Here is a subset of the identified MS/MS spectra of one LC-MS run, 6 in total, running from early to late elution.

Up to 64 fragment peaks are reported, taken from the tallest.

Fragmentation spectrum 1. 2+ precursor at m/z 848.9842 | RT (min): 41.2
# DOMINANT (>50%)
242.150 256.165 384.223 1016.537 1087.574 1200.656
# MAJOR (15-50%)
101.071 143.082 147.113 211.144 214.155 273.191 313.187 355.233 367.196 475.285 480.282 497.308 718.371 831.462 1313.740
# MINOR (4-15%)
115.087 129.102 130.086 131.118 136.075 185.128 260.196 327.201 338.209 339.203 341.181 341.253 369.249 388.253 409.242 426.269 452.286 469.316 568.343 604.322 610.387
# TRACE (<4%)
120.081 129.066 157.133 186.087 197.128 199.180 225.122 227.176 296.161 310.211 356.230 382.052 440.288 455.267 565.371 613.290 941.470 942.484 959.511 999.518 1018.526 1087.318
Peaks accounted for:
y1: 147.113
y2: 260.196
y3: 388.253
y4: 475.285
y5: 604.322
y6: 718.371
y7: 831.462
y8: 959.511
y9: 1016.537
y10: 1087.574
y11: 1200.656
y12: 1313.740
b2: 143.082
b3: 256.165
b4: 384.223
b5: 497.308
b6: 610.387
y1-H2O: 129.102
y1-NH3: 130.086
y8-NH3: 942.484
y9-NH3: 999.518
b4-NH3: 367.196
b5-NH3: 480.282
a2: 115.087
a4: 356.230
int(AG): 129.066
int(AL-CO): 157.133
int(AL): 185.128
int(GQ): 186.087
int(II-CO): 199.180
int(LQ-CO): 214.155
int(II): 227.176
int(LQ): 242.150
int(ALQ): 313.187
int(LQI): 355.233
int(ALQI): 426.269
Imm-Q: 101.071
Sequence: AALQIIAGQLNESQIK (confidence 0.99)
Error: +1.1 ppm
Share of listed intensity explained: 80%
Cleavages seen: 14 of 15
Protein: Calmodulin (PCOR1329_LOCUS17204, A0ABN9R383)

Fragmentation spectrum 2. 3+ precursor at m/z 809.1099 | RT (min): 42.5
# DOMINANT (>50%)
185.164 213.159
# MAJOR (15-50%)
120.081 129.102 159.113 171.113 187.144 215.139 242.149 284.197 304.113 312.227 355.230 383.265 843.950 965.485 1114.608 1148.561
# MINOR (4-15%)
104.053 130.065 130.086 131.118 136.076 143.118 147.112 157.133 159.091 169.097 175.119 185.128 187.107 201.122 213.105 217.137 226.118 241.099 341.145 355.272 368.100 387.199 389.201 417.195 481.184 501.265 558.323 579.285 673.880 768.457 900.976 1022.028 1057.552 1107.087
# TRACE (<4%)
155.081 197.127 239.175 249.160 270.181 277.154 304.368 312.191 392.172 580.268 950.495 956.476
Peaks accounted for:
y1: 175.119
y5: 579.285
y12^2: 673.880
y15^2: 843.950
y16^2: 900.976
y17^2: 965.485
y18^2: 1022.028
y19^2: 1057.552
y20^2: 1107.087
b2: 213.159
b3: 312.227
b4: 383.265
a2: 185.164
a4: 355.272
int(VA-CO): 143.118
int(AI-CO): 157.133
int(VA): 171.113
int(AI): 185.128
int(PQ): 226.118
int(IVA): 284.197
int(ENP): 341.145
Imm-Y: 136.076
Sequence: VIVAIENPQDIIVASQRPYGSR (confidence 0.90)
Error: -1.9 ppm
Share of listed intensity explained: 53%
Cleavages seen: 9 of 21

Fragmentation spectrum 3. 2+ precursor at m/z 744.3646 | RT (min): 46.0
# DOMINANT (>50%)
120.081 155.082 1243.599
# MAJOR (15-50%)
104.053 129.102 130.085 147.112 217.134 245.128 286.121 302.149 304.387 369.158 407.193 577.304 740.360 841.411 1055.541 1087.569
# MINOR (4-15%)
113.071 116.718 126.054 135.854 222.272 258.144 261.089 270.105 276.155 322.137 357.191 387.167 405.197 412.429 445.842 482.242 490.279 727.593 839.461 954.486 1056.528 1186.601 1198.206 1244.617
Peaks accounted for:
y1: 147.112
y2: 276.155
y3: 407.193
y5: 577.304
y6: 740.360
y7: 841.411
y8: 954.486
y9: 1055.541
y11: 1243.599
b2: 245.128
b3: 302.149
y1-H2O: 129.102
y1-NH3: 130.085
y2-H2O: 258.144
a2: 217.134
int(PG): 155.082
int(ME): 261.089
int(PGM): 286.121
int(TYG): 322.137
int(PGMT): 387.167
Imm-M: 104.053
Imm-F: 120.081
Sequence: FPGMTITYGLMEK (confidence 0.99)
Error: -3.6 ppm
Share of listed intensity explained: 76%
Cleavages seen: 10 of 12

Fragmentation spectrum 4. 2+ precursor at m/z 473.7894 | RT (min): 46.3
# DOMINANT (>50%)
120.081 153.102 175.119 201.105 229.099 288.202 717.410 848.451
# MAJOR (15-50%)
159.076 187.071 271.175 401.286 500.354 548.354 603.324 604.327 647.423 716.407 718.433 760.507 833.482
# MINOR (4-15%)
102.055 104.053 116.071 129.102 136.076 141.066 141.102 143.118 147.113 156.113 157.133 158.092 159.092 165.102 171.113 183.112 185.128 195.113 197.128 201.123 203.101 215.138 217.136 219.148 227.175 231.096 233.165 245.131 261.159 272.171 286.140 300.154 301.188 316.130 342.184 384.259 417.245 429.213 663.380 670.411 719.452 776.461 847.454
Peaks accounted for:
y1: 175.119
y2: 288.202
y3: 401.286
y4: 500.354
y5: 647.423
y6: 760.507
b2: 187.071
b3: 300.154
y1-NH3: 158.092
y2-NH3: 271.175
y3-NH3: 384.259
b4-H2O: 429.213
a2: 159.076
Imm-E: 102.055
Imm-F: 120.081
Sequence: GELFVLLR (confidence 0.95)
Error: -0.5 ppm
Share of listed intensity explained: 32%
Cleavages seen: 6 of 7
Protein: glutathione gamma-glutamylcysteinyltransferase (PCOR1329_LOCUS5163, A0ABN9PQU4)

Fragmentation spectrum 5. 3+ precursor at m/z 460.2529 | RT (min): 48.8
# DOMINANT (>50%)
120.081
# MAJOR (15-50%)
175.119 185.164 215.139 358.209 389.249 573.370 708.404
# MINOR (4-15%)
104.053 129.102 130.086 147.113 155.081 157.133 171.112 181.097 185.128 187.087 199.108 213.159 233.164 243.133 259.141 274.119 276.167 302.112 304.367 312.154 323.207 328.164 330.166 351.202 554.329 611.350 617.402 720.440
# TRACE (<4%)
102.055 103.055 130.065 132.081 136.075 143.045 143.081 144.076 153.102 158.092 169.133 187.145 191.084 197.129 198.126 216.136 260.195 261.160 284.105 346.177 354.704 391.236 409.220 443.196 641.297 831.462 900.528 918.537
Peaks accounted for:
y1: 175.119
y2: 276.167
y3: 389.249
y5: 573.370
y6: 720.440
y8: 918.537
b2: 243.133
b3: 330.166
y1-NH3: 158.092
y2-NH3: 259.141
y8-H2O: 900.528
b3-H2O: 312.154
b4-H2O: 443.196
b6-H2O: 641.297
a2: 215.139
int(LA-CO): 157.133
int(PT-CO): 171.112
int(PT-H2O): 181.097
int(LA): 185.128
int(PT): 199.108
int(FL-CO): 233.164
int(FL): 261.160
int(PTF-H2O): 328.164
int(PTF): 346.177
Imm-E: 102.055
Imm-M: 104.053
Imm-F: 120.081
Sequence: LESMPTFLALTR (confidence 0.99)
Error: +3.1 ppm
Share of listed intensity explained: 59%
Cleavages seen: 8 of 11

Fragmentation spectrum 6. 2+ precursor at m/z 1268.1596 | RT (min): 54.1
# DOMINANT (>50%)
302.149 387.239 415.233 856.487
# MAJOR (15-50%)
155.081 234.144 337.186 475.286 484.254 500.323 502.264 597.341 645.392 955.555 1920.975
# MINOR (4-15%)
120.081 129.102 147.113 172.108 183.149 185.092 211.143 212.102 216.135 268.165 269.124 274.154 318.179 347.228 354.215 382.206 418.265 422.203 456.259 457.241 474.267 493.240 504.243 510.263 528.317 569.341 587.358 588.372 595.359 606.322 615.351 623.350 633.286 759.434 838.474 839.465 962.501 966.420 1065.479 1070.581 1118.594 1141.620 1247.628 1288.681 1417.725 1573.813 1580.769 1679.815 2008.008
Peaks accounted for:
y1: 147.113
y2: 234.144
y3: 347.228
y4: 418.265
y5: 475.286
y6: 588.372
y7: 645.392
y8: 759.434
y9: 856.487
y10: 955.555
y11: 1070.581
y12: 1141.620
y13: 1288.681
y14: 1417.725
y16: 1573.813
y19: 1920.975
y20: 2008.008
b2: 211.143
b3: 268.165
b4: 415.233
b5: 528.317
b6: 615.351
b9: 962.501
b11: 1118.594
b12: 1247.628
b15: 1580.769
b16: 1679.815
y1-H2O: 129.102
y2-H2O: 216.135
y9-H2O: 838.474
y9-NH3: 839.465
b6-H2O: 597.341
a2: 183.149
a4: 387.239
a5: 500.323
int(PG): 155.081
int(SP): 185.092
int(PN): 212.102
int(PNG): 269.124
int(PGF): 302.149
int(GFL): 318.179
int(PNGL): 382.206
int(PGFLS): 502.264
int(PSYGV): 504.243
int(PNGLGA): 510.263
int(PSYGVE): 633.286
Imm-F: 120.081
Sequence: LPGFLSPSYGVEFADVPNGLGALSK (confidence 0.99)
Error: -0.4 ppm
Share of listed intensity explained: 83%
Cleavages seen: 20 of 24
Protein: Chlorophyll a-chlorophyll c2-peridinin-protein (acpPC, A0A2U8YM03)

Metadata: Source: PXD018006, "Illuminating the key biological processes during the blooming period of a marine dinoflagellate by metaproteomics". Species sampled: Prorocentrum donghaiense. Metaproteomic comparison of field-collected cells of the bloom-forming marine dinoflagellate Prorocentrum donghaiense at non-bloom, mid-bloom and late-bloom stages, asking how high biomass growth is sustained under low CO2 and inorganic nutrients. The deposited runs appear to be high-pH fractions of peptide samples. Sample details: material: cells (field phytoplankton); setting: coastal sea, dinoflagellate bloom area; extract: tryptic peptides, high-pH reversed-phase fraction. Enzymatic digestion was performed using trypsin. Setup: Q Exactive HF, HCD.